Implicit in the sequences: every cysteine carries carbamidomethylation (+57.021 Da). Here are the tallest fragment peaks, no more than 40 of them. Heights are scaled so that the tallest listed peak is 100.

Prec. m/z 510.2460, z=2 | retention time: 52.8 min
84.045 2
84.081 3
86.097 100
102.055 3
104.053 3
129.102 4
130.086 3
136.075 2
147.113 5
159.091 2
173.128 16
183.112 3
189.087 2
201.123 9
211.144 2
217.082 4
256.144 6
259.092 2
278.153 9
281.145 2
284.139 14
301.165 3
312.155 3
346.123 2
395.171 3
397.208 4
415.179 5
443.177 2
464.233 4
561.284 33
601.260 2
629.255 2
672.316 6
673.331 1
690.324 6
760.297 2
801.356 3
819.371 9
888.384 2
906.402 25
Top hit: ISEEPWMK, very strong, 99%
Modified residues: none; Molecular formula: C46H70N10O14S; Precursor mass error: -1.9 ppm; Backbone bonds with an ion: 7 of 7; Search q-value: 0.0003; Protein match: Outer membrane protein (PBR_0732, D8DT53); Protein's organism: Segatella baroniae; Neutral mass: 1018.477 Da
Marked peaks: 84.045 is immonium E-H2O | 84.081 is immonium K-NH3 | 86.097 is immonium L/I | 102.055 is immonium E | 104.053 is immonium M | 129.102 is y1-H2O | 130.086 is y1-NH3 | 147.113 is y1 | 159.091 is immonium W | 173.128 is a2 | 183.112 is b2-H2O | 189.087 is internal SE-CO | 201.123 is b2 | 217.082 is internal SE | 256.144 is internal PW-CO | 259.092 is internal EE | 278.153 is y2 | 281.145 is y4++ | 284.139 is internal PW | 312.155 is b3-H2O | 346.123 is internal SEE | 415.179 is internal PWM | 443.177 is internal SEEP | 464.233 is y3 | 561.284 is y4 | 672.316 is y5-H2O | 690.324 is y5 | 801.356 is y6-H2O | 819.371 is y6 | 888.384 is y7-H2O | 906.402 is y7

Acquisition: The sample is from Segatella baroniae B14. The sample: strain: B14; material: cells; medium: M2-B. Proteolytic enzyme: trypsin. The measurements used Q Exactive HF as the mass spectrometer and HCD for fragmentation.